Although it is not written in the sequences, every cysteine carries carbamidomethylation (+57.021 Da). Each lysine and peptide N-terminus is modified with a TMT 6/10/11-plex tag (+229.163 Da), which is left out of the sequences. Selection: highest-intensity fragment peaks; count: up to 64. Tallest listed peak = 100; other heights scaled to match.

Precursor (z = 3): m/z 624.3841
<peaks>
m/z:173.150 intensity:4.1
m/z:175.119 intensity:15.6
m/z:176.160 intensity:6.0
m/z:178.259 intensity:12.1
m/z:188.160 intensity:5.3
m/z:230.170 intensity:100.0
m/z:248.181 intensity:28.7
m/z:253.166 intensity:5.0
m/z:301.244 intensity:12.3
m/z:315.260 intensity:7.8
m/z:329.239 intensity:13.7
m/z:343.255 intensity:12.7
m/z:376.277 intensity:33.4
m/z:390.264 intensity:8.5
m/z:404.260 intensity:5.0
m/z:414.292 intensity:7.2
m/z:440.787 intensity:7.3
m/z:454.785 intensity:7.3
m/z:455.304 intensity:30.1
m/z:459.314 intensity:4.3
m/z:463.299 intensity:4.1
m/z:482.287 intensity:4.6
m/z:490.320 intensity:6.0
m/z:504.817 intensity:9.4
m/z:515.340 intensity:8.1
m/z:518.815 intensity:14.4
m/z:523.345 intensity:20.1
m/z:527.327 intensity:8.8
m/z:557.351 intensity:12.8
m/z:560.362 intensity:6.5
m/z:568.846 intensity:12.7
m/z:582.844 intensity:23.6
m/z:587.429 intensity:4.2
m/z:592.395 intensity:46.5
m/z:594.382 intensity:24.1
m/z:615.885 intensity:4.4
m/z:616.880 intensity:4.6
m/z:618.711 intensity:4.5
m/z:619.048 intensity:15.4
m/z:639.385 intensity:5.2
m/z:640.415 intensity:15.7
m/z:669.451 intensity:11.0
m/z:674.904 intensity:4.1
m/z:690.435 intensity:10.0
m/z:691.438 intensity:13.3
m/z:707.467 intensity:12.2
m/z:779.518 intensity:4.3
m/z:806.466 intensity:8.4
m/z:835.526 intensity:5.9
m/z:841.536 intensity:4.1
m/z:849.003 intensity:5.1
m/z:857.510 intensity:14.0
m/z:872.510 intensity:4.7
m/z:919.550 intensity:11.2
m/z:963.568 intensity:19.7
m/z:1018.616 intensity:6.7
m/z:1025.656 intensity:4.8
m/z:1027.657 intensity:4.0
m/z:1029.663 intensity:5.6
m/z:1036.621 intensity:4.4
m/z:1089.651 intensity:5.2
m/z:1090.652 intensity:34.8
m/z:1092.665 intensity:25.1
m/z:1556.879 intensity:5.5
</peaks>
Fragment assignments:
mz,ion
376.277,y1
523.345,y2
594.382,y3
707.467,y4
835.526,y5
587.429,b1
404.260,b3++
454.785,b4++
1036.621,b5
518.815,b5++
582.844,b6++
639.385,b7++
674.904,b8++
690.435,y4-NH3
1018.616,b5-H2O
779.518,a3
618.711,p-NH3+++
230.170,tag ion
Plausible peptides: {"KGYTQQLAFK": "99%"}
Modifications: only the fixed ones | Chemical formula: C79[13C]12H146N17[15N]3O21 | Precursor mass error: +1.0 ppm | Intensity explained: 36% | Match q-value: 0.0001 | Residues the ladder does not order: G2-Y3

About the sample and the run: Sample: Cricetulus griseus. The sample: tmt channels: CHO-K1-IgG cells, CHL-YN-IgG cells, lung tissue (triplicates); fraction: 24. The protease used was trypsin. Mass spectrometer Orbitrap Fusion Lumos, fragmentation HCD.